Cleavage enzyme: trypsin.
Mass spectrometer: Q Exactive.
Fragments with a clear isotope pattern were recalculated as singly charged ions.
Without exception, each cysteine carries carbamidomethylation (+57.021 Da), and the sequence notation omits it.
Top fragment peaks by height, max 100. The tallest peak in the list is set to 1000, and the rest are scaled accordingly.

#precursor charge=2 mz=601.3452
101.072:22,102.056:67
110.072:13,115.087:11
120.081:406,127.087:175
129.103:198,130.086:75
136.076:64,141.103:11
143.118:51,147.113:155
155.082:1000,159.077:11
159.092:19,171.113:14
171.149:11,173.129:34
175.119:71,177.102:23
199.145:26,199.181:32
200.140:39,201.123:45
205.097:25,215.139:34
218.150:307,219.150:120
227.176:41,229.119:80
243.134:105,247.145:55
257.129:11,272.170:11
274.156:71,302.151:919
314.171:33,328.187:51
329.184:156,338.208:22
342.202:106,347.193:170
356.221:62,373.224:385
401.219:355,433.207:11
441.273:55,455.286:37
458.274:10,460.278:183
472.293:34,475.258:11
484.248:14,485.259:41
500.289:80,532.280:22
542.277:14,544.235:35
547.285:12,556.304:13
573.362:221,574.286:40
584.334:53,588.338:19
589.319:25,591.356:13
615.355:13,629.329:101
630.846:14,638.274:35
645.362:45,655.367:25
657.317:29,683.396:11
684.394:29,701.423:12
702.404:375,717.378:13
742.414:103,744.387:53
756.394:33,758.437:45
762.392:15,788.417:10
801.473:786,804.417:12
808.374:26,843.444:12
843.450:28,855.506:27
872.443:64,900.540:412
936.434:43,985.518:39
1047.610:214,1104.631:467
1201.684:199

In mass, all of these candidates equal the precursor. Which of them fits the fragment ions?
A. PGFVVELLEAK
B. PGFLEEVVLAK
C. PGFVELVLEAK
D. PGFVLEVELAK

Which one? A, PGFVVELLEAK. How many b and y ions does each candidate match? 17 for A, 7 for B, 13 for C and 11 for D.

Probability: 99%
Annotated peaks: 147.113: y1, 218.150: y2, 347.193: y3, 460.278: y4, 573.362: y5, 702.404: y6, 801.473: y7, 900.540: y8, 1047.610: y9, 1104.631: y10, 155.082: b2, 302.151: b3, 401.219: b4, 500.289: b5, 629.329: b6, 742.414: b7, 855.506: b8, 129.103: y1-18, 130.086: y1-17, 200.140: y2-18, 201.123: y2-17, 329.184: y3-18, 684.394: y6-18, 127.087: a2, 274.156: a3, 373.224: a4, 472.293: a5, 1201.684: parent, 171.149: int. VV-28, 177.102: int. GF-28, 199.145: int. VV, 199.181: int. LL-28, 205.097: int. GF, 215.139: int. EL-28, 219.150: int. FV-28, 227.176: int. LL, 229.119: int. VE, 243.134: int. EL, 247.145: int. FV, 314.171: int. LEA, 328.187: int. VVE, 338.208: int. ELL-18, 342.202: int. VEL, 356.221: int. ELL, 441.273: int. VVEL, 455.286: int. VELL, 475.258: int. FVVE, 485.259: int. ELLE, 102.056: E immonium, 120.081: F immonium